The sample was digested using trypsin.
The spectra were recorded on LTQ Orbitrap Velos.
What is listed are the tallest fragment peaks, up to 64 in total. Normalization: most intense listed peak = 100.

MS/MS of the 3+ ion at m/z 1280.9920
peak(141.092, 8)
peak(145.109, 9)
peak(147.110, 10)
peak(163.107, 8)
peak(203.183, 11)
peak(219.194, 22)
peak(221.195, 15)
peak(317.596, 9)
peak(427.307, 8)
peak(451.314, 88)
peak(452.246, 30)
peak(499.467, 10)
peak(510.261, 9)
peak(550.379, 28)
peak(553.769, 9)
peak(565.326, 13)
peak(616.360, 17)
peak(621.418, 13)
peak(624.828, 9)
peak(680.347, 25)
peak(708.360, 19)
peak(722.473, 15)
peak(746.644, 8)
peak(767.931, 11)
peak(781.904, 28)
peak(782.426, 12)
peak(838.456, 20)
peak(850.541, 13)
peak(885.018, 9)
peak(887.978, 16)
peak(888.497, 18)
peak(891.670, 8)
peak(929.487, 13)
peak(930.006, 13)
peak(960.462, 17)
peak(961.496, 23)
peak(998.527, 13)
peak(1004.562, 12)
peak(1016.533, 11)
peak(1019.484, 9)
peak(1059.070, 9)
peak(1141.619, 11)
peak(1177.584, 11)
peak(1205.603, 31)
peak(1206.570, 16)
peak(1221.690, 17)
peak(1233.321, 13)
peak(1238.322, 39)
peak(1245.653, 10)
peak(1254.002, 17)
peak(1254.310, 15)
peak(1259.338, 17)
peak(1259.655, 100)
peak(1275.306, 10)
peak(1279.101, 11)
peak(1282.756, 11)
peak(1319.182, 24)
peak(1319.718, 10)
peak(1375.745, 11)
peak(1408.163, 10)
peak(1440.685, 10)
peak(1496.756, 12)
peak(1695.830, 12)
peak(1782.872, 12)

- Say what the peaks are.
  451.314: y1
550.379: y2
621.418: y3
722.473: y4
850.541: y5
1221.690: y8
1782.872: y15
960.462: y16 2+
452.246: b1
565.326: b2
680.347: b3
1205.603: b8
708.360: b10 2+
781.904: b11 2+
838.456: b12 2+
887.978: b13 2+
961.496: b14 2+
1695.830: b29 2+
1319.718: y9-NH3
1259.655: p-CH4SO 3+
1275.306: p-NH3 3+

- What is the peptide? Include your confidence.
  [iTRAQ8plex]-M[Oxidation]IDSSLTHPLFLVM[Oxidation]HGGSGSTDEEIQTAVK[iTRAQ8plex] [very strong, 99%]